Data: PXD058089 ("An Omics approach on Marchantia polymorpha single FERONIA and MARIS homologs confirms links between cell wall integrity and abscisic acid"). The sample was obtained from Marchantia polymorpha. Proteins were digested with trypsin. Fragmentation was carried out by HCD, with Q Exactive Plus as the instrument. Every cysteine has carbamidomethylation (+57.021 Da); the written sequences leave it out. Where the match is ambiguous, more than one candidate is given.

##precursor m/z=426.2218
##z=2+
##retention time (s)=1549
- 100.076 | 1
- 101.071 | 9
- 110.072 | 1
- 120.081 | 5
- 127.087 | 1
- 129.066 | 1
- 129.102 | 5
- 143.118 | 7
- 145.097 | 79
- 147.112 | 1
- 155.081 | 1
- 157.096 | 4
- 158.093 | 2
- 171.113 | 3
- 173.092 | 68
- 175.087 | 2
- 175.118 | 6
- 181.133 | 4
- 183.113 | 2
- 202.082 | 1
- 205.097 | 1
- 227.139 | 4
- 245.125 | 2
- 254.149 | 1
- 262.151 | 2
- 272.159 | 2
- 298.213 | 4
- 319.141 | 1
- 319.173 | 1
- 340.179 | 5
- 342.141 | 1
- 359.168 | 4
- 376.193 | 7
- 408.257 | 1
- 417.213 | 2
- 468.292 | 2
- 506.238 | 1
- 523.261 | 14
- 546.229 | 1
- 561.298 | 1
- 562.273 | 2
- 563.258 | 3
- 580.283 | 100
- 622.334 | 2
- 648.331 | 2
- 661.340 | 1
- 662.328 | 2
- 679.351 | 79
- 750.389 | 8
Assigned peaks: {"120.081": "Imm-F", "129.102": "internal-VG-CO", "143.118": "internal-AV-CO", "145.097": "a2", "155.081": "b2-H2O", "157.096": "internal-VG", "158.093": "y1-NH3", "171.113": "internal-AV", "173.092": "b2", "175.118": "y1", "202.082": "internal-NS", "205.097": "internal-GF", "245.125": "y2-NH3", "254.149": "b3-H2O", "262.151": "y2", "272.159": "b3", "319.141": "internal-GFN", "340.179": "y6++", "359.168": "y3-NH3", "376.193": "y3", "417.213": "p-H2O++", "506.238": "y4-NH3", "523.261": "y4", "562.273": "y5-H2O", "563.258": "y5-NH3", "580.283": "y5", "661.340": "y6-H2O", "662.328": "y6-NH3", "679.351": "y6", "750.389": "y7"}
Candidates, best first:
#1 TAVGFNSR (confidence 99%)
Precursor mass error: -0.8 ppm; Matched intensity: 91%; Order not fixed by the main ion series: none